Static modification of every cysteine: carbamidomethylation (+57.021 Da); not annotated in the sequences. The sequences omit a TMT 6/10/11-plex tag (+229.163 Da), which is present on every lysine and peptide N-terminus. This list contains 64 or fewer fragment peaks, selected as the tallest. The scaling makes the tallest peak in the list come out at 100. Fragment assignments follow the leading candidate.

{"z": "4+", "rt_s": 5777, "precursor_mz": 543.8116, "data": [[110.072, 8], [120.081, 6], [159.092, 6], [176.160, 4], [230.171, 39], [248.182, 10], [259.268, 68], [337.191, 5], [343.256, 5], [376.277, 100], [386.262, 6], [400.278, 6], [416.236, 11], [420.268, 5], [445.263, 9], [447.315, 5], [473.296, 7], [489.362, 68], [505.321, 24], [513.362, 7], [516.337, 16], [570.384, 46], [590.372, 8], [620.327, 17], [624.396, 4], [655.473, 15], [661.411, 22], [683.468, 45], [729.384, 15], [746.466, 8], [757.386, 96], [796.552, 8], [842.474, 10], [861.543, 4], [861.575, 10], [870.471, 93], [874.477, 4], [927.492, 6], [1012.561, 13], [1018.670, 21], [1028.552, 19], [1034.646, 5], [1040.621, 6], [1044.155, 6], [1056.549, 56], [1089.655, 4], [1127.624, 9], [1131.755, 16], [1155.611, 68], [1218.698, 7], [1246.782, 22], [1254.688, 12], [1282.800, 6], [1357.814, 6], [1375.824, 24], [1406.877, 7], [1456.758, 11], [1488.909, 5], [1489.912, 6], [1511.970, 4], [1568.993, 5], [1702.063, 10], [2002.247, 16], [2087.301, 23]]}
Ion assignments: 376.277 = y1, 757.386 = b5, 870.471 = b6, 489.362 = y2, 1155.611 = b8, 1056.549 = b7, 230.171 = cleaved tag, 1028.552 = a7, 620.327 = b4, 1254.688 = b9, 416.236 = b2, 1456.758 = b11, 842.474 = a6, 1127.624 = a8, 445.263 = a3, 110.072 = immonium H, 159.092 = immonium W, 120.081 = immonium F
What it could be: {"AN(deam)GFHLWVVSDNLLK": "very strong, 98%"}
Elemental formula: C96[13C]8H160N22[15N]2O26; Theoretical neutral mass: 2171.2145 Da; Precursor mass error: +1.3 ppm; Matched intensity: 53%; Cleavages seen: 10 of 14; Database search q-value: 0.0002; Protein match: Aspartate-semialdehyde dehydrogenase (asd, Q04797); Protein positions: 313-327; Organism: Bacillus subtilis

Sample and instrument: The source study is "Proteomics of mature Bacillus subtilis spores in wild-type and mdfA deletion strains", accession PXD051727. The sample is from Bacillus subtilis PY79. Experimental condition: strain: PY79; material: mature spores; extract: high pH reversed-phase peptide fraction; fraction: 6. Digestion was done with trypsin. The measurements were made on Orbitrap Fusion.